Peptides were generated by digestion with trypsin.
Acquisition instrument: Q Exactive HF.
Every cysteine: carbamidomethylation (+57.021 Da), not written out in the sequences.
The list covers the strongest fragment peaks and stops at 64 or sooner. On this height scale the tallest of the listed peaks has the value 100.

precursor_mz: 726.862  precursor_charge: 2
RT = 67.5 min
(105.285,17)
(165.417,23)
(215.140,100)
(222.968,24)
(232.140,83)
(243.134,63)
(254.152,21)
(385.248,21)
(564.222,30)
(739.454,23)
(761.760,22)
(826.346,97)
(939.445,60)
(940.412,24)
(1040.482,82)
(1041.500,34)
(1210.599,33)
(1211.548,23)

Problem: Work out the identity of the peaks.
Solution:
215.140 a(2)
826.346 y(7)
232.140 y(2)
1040.482 y(9)
243.134 b(2)
939.445 y(8)
1210.599 y(11)
564.222 y(5)

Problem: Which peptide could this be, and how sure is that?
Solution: LEGLTLVYCGDGR
ID confidence: almost certain